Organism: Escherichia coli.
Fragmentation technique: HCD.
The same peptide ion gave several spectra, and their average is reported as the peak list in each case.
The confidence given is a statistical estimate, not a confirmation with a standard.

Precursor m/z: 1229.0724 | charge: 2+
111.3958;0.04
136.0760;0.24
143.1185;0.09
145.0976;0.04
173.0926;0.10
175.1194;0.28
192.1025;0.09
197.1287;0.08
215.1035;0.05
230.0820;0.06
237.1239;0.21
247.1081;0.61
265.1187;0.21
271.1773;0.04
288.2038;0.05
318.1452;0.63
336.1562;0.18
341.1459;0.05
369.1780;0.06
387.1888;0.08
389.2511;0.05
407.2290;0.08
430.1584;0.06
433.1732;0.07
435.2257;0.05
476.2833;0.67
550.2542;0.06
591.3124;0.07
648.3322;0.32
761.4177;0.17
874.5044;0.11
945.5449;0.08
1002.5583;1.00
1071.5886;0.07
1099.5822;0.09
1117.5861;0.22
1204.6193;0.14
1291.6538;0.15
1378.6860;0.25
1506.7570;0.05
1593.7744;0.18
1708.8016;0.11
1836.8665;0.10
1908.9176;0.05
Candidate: YTAVDAGADSQSSSN[Deamidated]GALLGDSTLR
Estimated confidence: 99%
Formula: C100H161N29O43 | Bonds covered: 22 of 24
Labelled peaks: 175.1194: y1+ | 288.2038: y2+ | 389.2511: y3+ | 476.2833: y4+ | 591.3124: y5+ | 648.3322: y6+ | 761.4177: y7+ | 874.5044: y8+ | 945.5449: y9+ | 1002.5583: y10+ | 1117.5861: y11+ | 1204.6193: y12+ | 1291.6538: y13+ | 1378.6860: y14+ | 1506.7570: y15+ | 1593.7744: y16+ | 1708.8016: y17+ | 1836.8665: y19+ | 265.1187: b2+ | 336.1562: b3+ | 435.2257: b4+ | 550.2542: b5+ | 271.1773: y2-NH3+ | 1099.5822: y11-H2O+ | 247.1081: b2-H2O+ | 318.1452: b3-H2O+ | 237.1239: a2+ | 407.2290: a4+ | 145.0976: int TA-CO | 173.0926: int TA | 215.1035: int VD | 387.1888: int TAVD | 136.0760: Y immonium